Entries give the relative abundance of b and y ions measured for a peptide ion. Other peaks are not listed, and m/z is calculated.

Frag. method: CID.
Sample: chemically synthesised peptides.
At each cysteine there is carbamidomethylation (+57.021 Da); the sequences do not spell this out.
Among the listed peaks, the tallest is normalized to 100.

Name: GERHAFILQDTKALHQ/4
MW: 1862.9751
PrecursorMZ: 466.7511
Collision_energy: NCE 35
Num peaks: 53
147.076 2 y1
172.090 1 b3²⁺
187.071 1 b2
199.113 1 y3²⁺
199.455 1 y5³⁺
233.138 2 y6³⁺
233.450 2 b6³⁺
234.632 1 y4²⁺
240.619 2 b4²⁺
271.145 1 b7³⁺
271.480 1 y7³⁺
276.138 9 b5²⁺
284.135 5 y2
298.679 4 y5²⁺
314.166 1 y8³⁺
343.172 2 b3
349.203 68 y6²⁺
349.672 41 b6²⁺
351.526 1 b9³⁺
351.861 1 y9³⁺
389.556 2 y10³⁺
397.219 3 y3
406.214 15 b7²⁺
406.717 10 y7²⁺
423.551 8 b11³⁺
438.579 4 y11³⁺
462.258 1 y12³⁺
468.257 1 y4
470.746 2 y8²⁺
480.231 10 b4
489.928 1 b13³⁺
507.944 1 y13³⁺
526.785 25 b9²⁺
527.288 25 y9²⁺
527.623 14 b14³⁺
551.268 13 b5
584.299 100 b10²⁺
596.352 3 y5
634.823 5 b11²⁺
657.364 13 y11²⁺
692.883 2 y12²⁺
697.399 1 y6
698.337 8 b6
734.389 3 b13²⁺
761.412 1 y13²⁺
790.931 3 b14²⁺
811.421 10 b7
812.426 6 y7
924.505 4 b8
940.485 1 y8
1052.564 1 b9
1053.569 1 y9
1167.591 1 b10

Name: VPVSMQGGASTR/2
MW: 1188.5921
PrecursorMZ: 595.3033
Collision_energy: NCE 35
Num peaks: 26
175.119 1 y1
197.128 8 b2
274.643 1 y6²⁺
276.167 2 y2
296.197 6 b3
363.199 5 y3
383.229 3 b4
404.193 1 y8²⁺
434.236 3 y4
447.709 1 y9²⁺
491.257 6 y5
497.243 5 y10²⁺
514.269 4 b5
545.769 100 y11²⁺
548.279 27 y6
642.328 8 b6
676.337 27 y7
699.349 2 b7
756.371 1 b8
807.378 15 y8
827.408 2 b9
894.410 52 y9
914.440 1 b10
993.478 22 y10
1015.488 1 b11
1090.531 3 y11

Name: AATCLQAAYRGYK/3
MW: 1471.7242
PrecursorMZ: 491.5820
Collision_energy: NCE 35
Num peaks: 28
143.081 1 b2
147.113 1 y1
244.129 4 b3
262.153 1 y4²⁺
310.176 1 y2
343.685 2 y5²⁺
367.198 1 y3
379.203 2 y6²⁺
404.160 1 b4
414.722 3 y7²⁺
478.751 8 y8²⁺
517.244 1 b5
523.299 1 y4
535.293 16 y9²⁺
553.774 1 b10²⁺
582.285 1 b11²⁺
615.308 26 y10²⁺
645.302 1 b6
663.817 3 b12²⁺
665.832 100 y11²⁺
686.362 1 y5
701.351 5 y12²⁺
716.340 1 b7
757.399 1 y6
787.377 1 b8
828.436 1 y7
956.495 1 y8
1163.563 1 b11

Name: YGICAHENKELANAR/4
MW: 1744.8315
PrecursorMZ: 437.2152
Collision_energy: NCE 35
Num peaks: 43
123.582 1 y2²⁺
175.119 4 y1
180.603 1 y3²⁺
216.122 2 y4²⁺
221.092 36 b2
246.156 9 y2
272.664 4 y5²⁺
334.176 5 b3
337.185 9 y6²⁺
351.655 10 b6²⁺
358.499 3 b9³⁺
360.199 32 y3
394.539 13 y10³⁺
401.233 15 y7²⁺
401.513 15 b10³⁺
416.176 6 b7²⁺
418.218 33 y11³⁺
431.236 38 y4
439.208 1 b11³⁺
458.254 16 y8²⁺
462.887 13 b12³⁺
494.207 3 b4
522.775 100 y9²⁺
537.245 15 b9²⁺
544.320 45 y5
565.244 3 b5
591.305 27 y10²⁺
601.767 5 b10²⁺
626.823 45 y11²⁺
658.309 1 b11²⁺
673.363 20 y6
693.827 1 b12²⁺
702.303 1 b6
706.839 82 y12²⁺
763.381 1 y13²⁺
786.367 1 b14²⁺
791.891 1 y14²⁺
801.458 1 y7
831.345 1 b7
915.501 1 y8
945.388 1 b8
1044.543 1 y9
1073.483 1 b9

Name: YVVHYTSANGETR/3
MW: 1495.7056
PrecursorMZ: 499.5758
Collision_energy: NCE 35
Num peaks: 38
175.119 3 y1
203.108 1 y3²⁺
231.619 1 y4²⁺
250.137 1 b4²⁺
263.139 23 b2
276.167 21 y2
288.640 23 y5²⁺
324.159 6 y6²⁺
331.668 2 b5²⁺
362.207 2 b3
367.675 4 y7²⁺
382.192 15 b6²⁺
405.209 12 y3
418.199 3 y8²⁺
425.708 7 b7²⁺
461.227 33 b8²⁺
462.231 65 y4
499.266 1 b4
499.731 1 y9²⁺
518.248 46 b9²⁺
546.759 12 b10²⁺
568.260 5 y10²⁺
576.274 70 y5
611.280 7 b11²⁺
617.794 100 y11²⁺
647.311 11 y6
661.804 4 b12²⁺
662.330 30 b5
667.328 9 y12²⁺
734.343 10 y7
763.377 11 b6
835.390 1 y8
850.409 15 b7
921.446 21 b8
998.454 1 y9
1035.489 1 b9
1135.513 1 y10
1221.553 1 b11